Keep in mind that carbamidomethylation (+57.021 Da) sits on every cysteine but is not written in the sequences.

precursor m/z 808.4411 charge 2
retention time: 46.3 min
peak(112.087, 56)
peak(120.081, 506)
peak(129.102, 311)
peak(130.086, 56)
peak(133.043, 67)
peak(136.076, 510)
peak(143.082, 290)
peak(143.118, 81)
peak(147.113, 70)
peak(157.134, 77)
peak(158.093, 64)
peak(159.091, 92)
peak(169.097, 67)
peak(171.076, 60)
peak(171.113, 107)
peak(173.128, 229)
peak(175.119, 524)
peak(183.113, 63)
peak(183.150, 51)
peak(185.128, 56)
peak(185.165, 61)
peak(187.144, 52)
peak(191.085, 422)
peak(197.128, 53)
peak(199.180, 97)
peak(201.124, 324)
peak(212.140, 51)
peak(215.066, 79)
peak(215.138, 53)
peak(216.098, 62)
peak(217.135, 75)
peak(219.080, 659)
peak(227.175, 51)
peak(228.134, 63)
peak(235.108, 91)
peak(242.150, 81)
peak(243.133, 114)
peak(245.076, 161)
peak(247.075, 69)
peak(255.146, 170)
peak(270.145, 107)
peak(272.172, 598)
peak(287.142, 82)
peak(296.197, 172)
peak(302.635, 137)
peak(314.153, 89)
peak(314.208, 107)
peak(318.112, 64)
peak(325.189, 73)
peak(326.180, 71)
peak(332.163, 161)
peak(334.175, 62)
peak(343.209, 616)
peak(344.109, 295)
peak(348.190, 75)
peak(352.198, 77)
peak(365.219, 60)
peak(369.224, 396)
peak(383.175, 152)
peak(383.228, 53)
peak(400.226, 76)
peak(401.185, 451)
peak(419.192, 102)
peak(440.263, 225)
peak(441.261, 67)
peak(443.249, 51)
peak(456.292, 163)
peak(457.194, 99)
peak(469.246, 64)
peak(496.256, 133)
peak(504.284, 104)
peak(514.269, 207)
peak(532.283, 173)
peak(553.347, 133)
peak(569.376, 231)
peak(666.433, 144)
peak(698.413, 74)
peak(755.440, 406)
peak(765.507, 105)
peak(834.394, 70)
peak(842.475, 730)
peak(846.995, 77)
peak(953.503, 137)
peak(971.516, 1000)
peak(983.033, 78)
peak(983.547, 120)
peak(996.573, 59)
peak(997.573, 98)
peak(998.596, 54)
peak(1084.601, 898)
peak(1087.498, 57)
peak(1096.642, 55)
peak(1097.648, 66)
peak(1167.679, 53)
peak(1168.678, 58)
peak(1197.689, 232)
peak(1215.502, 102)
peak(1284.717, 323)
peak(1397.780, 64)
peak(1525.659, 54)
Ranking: {"SMLSLLESGELIAPR": "99%"}
Explained intensity: 60%; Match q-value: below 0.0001; Source protein: UbxPUB domain containing protein (EmuJ_000221200, A0A087W1E0); Residues: 273-287; Taxon: Echinococcus multilocularis; Observed mass: 1614.868 Da
Matched peaks:
| m/z | ion |
|---|---|
| 112.087 | immonium R-17 |
| 157.134 | internal-IA-28 |
| 158.093 | y1-17 |
| 169.097 | internal-AP |
| 173.128 | internal-LS-28 |
| 175.119 | y1 |
| 183.113 | internal-LS-18 |
| 185.128 | internal-IA |
| 191.085 | a2 |
| 199.180 | internal-LL-28 |
| 201.124 | internal-LS |
| 215.138 | internal-LE-28 |
| 219.080 | b2 |
| 227.175 | internal-LL |
| 243.133 | internal-LE |
| 255.146 | y2-17 |
| 272.172 | y2 |
| 296.197 | internal-LSL-18 |
| 314.153 | b3-18 |
| 314.208 | internal-LSL |
| 326.180 | y3-17 |
| 332.163 | b3 |
| 343.209 | y3 |
| 401.185 | b4-18 |
| 419.192 | b4 |
| 443.249 | internal-SLLE |
| 456.292 | y4 |
| 504.284 | a5 |
| 514.269 | b5-18 |
| 532.283 | b5 |
| 569.376 | y5 |
| 698.413 | y6 |
| 755.440 | y7 |
| 842.475 | y8 |
| 953.503 | y9-18 |
| 971.516 | y9 |
| 1084.601 | y10 |
| 1197.689 | y11 |
| 1284.717 | y12 |

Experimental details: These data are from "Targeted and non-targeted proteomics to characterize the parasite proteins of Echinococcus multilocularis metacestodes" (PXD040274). Sample: Echinococcus multilocularis. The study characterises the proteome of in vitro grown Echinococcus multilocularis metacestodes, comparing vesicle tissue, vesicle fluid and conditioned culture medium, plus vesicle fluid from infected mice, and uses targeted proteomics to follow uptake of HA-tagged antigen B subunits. Recorded for this sample: material: metacestode vesicle tissue; method: nanoLC C18, Q Exactive, data-dependent label-free. Digest: trypsin. Fragmented by HCD.